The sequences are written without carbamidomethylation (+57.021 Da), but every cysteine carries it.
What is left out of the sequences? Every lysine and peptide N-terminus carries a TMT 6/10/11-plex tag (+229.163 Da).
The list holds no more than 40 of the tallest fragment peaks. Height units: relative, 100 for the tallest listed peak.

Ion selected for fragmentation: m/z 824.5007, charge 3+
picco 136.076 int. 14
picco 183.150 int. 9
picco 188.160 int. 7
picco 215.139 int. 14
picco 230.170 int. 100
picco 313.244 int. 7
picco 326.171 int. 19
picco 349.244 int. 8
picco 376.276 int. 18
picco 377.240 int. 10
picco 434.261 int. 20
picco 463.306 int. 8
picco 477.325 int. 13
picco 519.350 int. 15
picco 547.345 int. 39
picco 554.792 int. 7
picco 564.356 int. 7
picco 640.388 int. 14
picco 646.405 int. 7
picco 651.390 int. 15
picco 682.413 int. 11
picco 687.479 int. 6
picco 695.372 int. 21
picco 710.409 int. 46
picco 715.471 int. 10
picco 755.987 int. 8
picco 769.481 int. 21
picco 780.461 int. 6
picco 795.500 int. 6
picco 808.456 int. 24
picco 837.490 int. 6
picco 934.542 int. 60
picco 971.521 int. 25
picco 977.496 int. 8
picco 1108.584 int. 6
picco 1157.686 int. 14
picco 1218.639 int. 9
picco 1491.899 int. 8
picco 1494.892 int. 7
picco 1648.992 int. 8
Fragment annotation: y1 +K (376.276) | y2 +S (463.306) | y3 +T (564.356) | y4 +S (651.390) | y6 +SV (837.490) | y7 +P (934.542) | y8^2+ +K (646.405) | y11 +PLF (1648.992) | b1 +F (377.240) | b2 +G (434.261) | b3 +L (547.345) | b4 +Y (710.409) | b9^2+ (769.481) | a1 (349.244) | a3 (519.350) | a4 (682.413) | int. PLFK (715.471) | Imm-Y (136.076) | cleaved tag (230.170)
Leading candidate: FGLYLPLFKPSVSTSK
Match confidence: 0.99
Modifications: only the fixed ones
Mass error: -0.2 ppm
Cleavages seen: 12 of 15
Protein: Electrogenic aspartate/glutamate antiporter SLC25A13, mitochondrial (SLC25A13, Q9UJS0)
Protein positions: 654-669
Order not shown by the fragments: P6-F8, S11-V12

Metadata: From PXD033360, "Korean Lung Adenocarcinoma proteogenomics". This sample is of Homo sapiens origin. Sample conditions: material: lung tissue; clinical group: never-smoker lung adenocarcinoma without EGFR or ALK alteration; extract: tryptic peptides, high-pH reversed-phase fraction, global proteome; fraction: 19. Cleaved with trypsin. Mass spectrometer: Q Exactive. Fragmentation method: HCD.